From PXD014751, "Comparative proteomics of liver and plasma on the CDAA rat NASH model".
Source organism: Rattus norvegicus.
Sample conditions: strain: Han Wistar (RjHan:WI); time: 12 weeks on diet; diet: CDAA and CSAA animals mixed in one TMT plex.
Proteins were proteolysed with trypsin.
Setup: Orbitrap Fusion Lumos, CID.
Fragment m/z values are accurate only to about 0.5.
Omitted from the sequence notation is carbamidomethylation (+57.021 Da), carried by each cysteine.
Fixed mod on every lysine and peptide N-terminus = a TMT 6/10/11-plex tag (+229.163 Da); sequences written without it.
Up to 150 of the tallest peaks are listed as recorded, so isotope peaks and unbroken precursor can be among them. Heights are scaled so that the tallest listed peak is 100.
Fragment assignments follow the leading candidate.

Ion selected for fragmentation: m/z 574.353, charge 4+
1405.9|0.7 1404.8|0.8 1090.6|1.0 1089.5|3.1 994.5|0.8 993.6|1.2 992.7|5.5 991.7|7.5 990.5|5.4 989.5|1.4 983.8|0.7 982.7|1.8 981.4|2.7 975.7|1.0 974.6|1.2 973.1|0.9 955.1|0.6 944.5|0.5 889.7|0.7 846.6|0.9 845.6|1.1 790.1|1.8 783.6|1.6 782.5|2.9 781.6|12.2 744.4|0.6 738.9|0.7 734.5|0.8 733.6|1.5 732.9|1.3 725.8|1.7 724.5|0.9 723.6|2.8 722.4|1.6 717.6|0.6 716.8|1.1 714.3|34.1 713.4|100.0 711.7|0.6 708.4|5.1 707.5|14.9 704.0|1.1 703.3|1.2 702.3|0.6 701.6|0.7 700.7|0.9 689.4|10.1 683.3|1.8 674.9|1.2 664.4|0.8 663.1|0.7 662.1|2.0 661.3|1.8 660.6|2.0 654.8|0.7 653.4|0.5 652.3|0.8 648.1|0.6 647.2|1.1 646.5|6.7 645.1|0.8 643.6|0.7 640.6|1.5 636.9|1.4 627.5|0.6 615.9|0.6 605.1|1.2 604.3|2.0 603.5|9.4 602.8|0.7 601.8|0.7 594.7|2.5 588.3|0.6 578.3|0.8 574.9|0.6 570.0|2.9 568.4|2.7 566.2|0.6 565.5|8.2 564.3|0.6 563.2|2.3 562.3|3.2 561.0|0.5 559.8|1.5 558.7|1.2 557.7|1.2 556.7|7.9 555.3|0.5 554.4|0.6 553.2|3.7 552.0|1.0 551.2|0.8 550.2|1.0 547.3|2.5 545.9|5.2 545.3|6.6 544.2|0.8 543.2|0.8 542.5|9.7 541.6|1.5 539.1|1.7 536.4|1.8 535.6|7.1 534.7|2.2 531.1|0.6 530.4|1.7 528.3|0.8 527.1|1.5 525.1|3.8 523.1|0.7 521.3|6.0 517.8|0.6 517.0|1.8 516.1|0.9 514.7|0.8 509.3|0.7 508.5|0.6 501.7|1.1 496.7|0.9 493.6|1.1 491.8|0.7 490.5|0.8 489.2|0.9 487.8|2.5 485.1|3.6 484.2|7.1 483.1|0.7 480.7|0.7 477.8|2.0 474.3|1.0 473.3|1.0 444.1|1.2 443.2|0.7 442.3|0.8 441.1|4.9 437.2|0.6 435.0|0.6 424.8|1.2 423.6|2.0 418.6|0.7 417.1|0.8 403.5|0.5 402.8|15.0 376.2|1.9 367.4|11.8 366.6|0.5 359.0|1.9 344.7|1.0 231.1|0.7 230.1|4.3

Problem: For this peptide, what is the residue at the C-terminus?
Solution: Lysine, K.

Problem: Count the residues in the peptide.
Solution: Peptide length = 9 residues.

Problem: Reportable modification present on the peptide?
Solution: No, there is none to report.

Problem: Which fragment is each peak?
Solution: y2^2 367.4, y4^2 603.5, y4^3 402.8, y5^3 441.1, y6^3 484.2, b4^2 487.8, b5 1089.5, b5^2 545.3, b7^2 781.6, p-H2O^4 570.0, b5 isotope 1090.6

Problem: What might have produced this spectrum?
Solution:
  EKEEDKDKK (99%)

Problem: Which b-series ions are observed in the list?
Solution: b4, b5 and b7.

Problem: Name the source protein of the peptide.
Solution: 26S proteasome non-ATPase regulatory subunit 2 (Psmd2, Q4FZT9), residues 624 to 632.

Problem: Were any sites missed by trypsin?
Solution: Missed after K2, K6 and K8; count 3.

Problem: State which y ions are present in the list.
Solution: y2, y4, y5 and y6.